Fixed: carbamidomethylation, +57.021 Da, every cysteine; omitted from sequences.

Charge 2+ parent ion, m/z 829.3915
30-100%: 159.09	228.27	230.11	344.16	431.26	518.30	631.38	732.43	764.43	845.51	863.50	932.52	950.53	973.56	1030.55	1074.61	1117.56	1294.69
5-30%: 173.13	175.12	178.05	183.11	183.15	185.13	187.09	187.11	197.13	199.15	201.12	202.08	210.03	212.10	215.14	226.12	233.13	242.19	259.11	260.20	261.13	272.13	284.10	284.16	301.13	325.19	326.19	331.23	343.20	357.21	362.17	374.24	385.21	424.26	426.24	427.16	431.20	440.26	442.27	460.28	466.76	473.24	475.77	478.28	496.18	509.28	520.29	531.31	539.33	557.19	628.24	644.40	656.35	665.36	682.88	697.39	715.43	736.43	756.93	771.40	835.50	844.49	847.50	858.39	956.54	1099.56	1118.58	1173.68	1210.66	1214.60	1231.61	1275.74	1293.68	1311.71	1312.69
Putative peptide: [Gln->pyro-Glu]-QEWNSGEEALAEALK (near certain, 99%)
Modified residues: cyclisation to pyroglutamate on the N-terminus; Formula: C72H108N18O27; Error: +3.2 ppm; Share of listed intensity explained: 23%; Backbone bonds with an ion: 10 of 14; Neutral mass: 1656.768 Da; Stretches of unproven order: Q1-W3, G6-E7, L14-K15
Fragment assignments: 159.09 = Imm-W, 242.19 = y2-H2O, 259.11 = internal NSG, 260.20 = y2, 272.13 = internal AEA, 331.23 = y3, 385.21 = internal EALA, 427.16 = b3, 442.27 = y4-H2O, 460.28 = y4, 531.31 = y5, 628.24 = b5, 644.40 = y6, 715.43 = y7, 844.49 = y8, 1030.55 = y10, 1099.56 = y11-H2O, 1117.56 = y11, 1214.60 = y12-NH3, 1231.61 = y12

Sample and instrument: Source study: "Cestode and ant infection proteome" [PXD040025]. The sample is from Temnothorax nylanderi. The study asks how the cestode Anomotaenia brevis changes its ant intermediate host Temnothorax nylanderi, which lives longer and changes behaviour and colour when infected. Haemolymph proteomes of infected ants and uninfected ants were compared to find parasite-secreted proteins and shifts in host proteins. The digestion used trypsin. Setup: Q Exactive HF, HCD.